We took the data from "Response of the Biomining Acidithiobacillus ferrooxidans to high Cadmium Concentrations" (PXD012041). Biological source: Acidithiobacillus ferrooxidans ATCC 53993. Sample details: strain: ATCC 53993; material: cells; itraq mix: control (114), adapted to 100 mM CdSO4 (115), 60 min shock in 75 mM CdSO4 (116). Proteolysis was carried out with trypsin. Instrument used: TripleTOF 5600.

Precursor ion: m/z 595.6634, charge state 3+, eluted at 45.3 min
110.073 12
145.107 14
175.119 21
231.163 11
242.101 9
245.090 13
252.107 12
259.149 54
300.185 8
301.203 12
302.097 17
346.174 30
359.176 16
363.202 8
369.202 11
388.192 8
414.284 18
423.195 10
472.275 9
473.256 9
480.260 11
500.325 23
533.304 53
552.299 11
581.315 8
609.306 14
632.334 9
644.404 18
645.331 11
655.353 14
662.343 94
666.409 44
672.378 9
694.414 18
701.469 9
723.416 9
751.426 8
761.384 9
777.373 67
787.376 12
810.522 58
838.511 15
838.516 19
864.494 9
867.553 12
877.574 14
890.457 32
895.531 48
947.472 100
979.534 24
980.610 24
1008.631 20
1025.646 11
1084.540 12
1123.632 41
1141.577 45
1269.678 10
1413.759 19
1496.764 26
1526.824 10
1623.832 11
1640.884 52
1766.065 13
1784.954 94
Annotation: [(110.073, "immonium H"), (175.119, "y1"), (252.107, "int. GHG"), (259.149, "b1"), (302.097, "int. DEG"), (346.174, "y3-NH3"), (363.202, "y3"), (423.195, "int. HGLD"), (533.304, "y5"), (645.331, "y6-NH3"), (655.353, "b10²⁺"), (662.343, "y6"), (777.373, "y7"), (810.522, "a5"), (838.516, "b5"), (890.457, "y8"), (895.531, "b6"), (947.472, "y9"), (1008.631, "b7"), (1084.540, "y10"), (1123.632, "b8"), (1141.577, "y11"), (1413.759, "y12"), (1526.824, "y13")]
Assignment: (+144.10)-NLK(+144.10)GHGLDEGISTR (0.99)
Matched intensity: 55% | Backbone bonds with an ion: 12 of 13 | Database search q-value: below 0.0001 | Measured neutral mass: 1783.968 Da | Residues whose order the peaks leave open: S12-T13